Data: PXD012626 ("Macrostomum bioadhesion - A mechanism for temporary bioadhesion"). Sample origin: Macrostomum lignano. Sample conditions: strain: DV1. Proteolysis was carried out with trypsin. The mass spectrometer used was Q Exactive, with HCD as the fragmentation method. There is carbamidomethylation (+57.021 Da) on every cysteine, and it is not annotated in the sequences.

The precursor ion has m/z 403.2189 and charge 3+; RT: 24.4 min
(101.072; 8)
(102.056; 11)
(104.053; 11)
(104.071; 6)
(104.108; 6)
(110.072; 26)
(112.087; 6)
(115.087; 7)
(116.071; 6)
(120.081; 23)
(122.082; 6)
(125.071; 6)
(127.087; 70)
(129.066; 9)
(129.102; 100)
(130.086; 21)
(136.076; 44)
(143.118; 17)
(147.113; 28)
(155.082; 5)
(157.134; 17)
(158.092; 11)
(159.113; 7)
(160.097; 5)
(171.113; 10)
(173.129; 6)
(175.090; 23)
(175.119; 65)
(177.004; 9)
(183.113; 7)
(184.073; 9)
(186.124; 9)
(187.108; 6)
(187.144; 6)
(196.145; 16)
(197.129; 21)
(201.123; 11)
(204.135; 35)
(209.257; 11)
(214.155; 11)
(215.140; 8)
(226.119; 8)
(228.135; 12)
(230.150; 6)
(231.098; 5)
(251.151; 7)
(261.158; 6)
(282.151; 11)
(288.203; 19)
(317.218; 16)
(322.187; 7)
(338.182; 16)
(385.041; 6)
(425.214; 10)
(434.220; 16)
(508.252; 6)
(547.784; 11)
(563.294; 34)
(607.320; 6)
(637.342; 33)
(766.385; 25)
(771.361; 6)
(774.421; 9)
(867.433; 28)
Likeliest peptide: IGGLTEGNKYR (confidence 99%)
Elemental formula: C52H86N16O17 | Calculated monoisotopic mass: 1206.6357 Da | Share of listed intensity explained: 35% | Bond coverage: 8 of 10 | Measured neutral mass: 1206.635 Da
Assignments: y1 = 175.119, y2 = 338.182, y5 = 637.342, y6 = 766.385, y7 = 867.433, y7++ = 434.220, y10++ = 547.784, b2 = 171.113, b3 = 228.135, y1-NH3 = 158.092, y4-NH3 = 563.294, y4-NH3++ = 282.151, y7-H2O++ = 425.214, a2 = 143.118, immonium E = 102.056, immonium R-NH3 = 112.087, immonium Y = 136.076